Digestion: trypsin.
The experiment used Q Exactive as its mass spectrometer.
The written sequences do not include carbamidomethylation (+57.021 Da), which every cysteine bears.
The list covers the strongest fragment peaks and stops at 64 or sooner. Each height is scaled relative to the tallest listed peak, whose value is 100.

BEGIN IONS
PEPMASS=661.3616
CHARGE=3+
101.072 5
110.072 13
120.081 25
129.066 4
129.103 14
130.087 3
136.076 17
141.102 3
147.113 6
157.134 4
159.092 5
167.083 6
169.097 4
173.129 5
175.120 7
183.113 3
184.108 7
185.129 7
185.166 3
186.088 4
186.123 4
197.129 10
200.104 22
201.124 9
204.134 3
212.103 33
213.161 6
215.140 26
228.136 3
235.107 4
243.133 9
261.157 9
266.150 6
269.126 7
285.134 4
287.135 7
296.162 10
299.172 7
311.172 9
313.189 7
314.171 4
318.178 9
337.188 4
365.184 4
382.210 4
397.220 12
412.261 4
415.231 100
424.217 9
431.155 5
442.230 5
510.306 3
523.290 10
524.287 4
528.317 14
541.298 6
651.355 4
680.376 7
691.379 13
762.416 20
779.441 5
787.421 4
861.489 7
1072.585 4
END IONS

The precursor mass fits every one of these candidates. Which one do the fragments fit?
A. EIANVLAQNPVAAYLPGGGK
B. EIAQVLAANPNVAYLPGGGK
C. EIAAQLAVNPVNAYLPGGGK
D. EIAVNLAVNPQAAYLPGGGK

Answer: B

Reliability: secure, 99%
What each peak is:
y(5) 415.23
int. NP 212.10
a(2) 215.14
int. AQ 200.10
y(8) 762.42
imm Y 136.08
y(6) 528.32
y(1)-H2O 129.10
y(7) 691.38
b(3)-H2O 296.16
b(5)-H2O 523.29
b(4)-H2O 424.22
y(4) 318.18
y(3) 261.16
b(2) 243.13
int. PNV 311.17
int. AQV 299.17
y(9) 861.49
int. IAQ 313.19
int. IA 185.13
int. PGGG 269.13
int. NP-CO 184.11
int. VL 213.16
y(1) 147.11
b(5) 541.30
imm Q 101.07
b(4) 442.23
b(8)-NH3 779.44
int. PNVA 382.21
int. IA-CO 157.13
y(2)-H2O 186.12
y(11) 1072.59
int. AY 235.11
b(3) 314.17
int. AN 186.09
y(2) 204.13
int. VL-CO 185.17
y(1)-NH3 130.09
int. QV 228.14